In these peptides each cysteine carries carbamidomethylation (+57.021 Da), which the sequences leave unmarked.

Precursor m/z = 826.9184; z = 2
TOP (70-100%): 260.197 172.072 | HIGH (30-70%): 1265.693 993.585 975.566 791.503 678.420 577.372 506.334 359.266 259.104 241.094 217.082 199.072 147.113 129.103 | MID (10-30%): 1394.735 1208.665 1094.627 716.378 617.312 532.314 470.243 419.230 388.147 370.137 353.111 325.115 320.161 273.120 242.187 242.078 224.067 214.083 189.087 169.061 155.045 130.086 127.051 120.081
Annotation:
y1 +K: 147.11
y2 +L: 260.20
y3 +V: 359.27
y4 +F: 506.33
y5 +A: 577.37
y6 +T: 678.42
y7 +L: 791.50
y8 +W[+15.9949]: 993.59
y9 +T: 1094.63
y10 +N: 1208.67
y11 +G: 1265.69
y12 +E: 1394.74
b2 +GN: 172.07
b3 +S: 259.10
b4 +E: 388.15
y1-H2O: 129.10
y1-NH3: 130.09
y2-H2O: 242.19
y8-H2O: 975.57
b2-NH3: 155.05
b3-H2O: 241.09
b3-NH3: 242.08
b4-H2O: 370.14
internal-SE-CO: 189.09
internal-SE-H2O: 199.07
internal-SE: 217.08
internal-GNT: 273.12
internal-TAF: 320.16
internal-TAFV: 419.23
Imm-F: 120.08
Assignment: GNSEGNTW[+15.9949]LTAFVLK
Assignment confidence: very likely
Formula: C74H113N19O24
Precursor mass error: +1.0 ppm
Explained intensity: 86%
Protein's organism: Bos taurus

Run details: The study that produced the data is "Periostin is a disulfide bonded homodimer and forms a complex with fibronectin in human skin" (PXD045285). Sample origin: Homo sapiens. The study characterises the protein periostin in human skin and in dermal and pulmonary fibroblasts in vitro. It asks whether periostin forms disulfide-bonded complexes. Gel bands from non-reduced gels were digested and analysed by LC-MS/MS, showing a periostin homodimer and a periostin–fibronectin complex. Experimental condition: material: pulmonary fibroblasts; fraction: gel band 3; extract: silver-stained gel band, in-gel tryptic digest. Protease for the digest: trypsin. Setup: Orbitrap Eclipse, HCD.